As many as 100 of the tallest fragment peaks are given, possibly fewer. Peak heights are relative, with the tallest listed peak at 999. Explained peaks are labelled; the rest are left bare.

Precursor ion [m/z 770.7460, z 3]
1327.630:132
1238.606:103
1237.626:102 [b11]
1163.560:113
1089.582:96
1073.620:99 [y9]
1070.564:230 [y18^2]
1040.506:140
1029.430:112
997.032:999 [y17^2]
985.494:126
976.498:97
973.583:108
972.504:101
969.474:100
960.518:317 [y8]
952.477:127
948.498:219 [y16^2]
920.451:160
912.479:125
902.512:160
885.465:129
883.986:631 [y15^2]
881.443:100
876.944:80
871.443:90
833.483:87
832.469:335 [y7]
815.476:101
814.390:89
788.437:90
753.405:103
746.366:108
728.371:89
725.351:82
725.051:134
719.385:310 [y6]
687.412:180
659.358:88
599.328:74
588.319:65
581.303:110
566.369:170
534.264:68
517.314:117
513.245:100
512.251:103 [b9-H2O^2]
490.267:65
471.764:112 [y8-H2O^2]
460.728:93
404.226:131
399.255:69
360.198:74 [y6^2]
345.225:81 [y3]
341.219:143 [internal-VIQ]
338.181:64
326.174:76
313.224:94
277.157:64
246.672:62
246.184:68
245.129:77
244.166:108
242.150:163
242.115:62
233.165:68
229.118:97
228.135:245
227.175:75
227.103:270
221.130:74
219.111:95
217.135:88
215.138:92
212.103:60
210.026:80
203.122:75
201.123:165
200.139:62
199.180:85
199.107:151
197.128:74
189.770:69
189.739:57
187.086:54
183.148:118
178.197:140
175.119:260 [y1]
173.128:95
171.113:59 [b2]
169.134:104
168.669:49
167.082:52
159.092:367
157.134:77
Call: GIFPEPERDPVIQIC[+71.0371]SLGLR
Assignment confidence: 70%
Neutral mass: 2309.216 Da

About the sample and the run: Species of origin: Homo sapiens. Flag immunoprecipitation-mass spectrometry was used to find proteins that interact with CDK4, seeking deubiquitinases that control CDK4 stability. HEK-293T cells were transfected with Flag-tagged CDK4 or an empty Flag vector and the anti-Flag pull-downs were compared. Sample conditions: strain: HEK-293T; material: cells; genotype: Flag-CDK4 overexpression; treatment: anti-Flag immunoprecipitation; time: 48 h after transfection; extract: Flag M2-agarose pull-down, SDS-PAGE. Protease used: trypsin. Peptides were fragmented with HCD and the spectra were recorded on Orbitrap Fusion Lumos.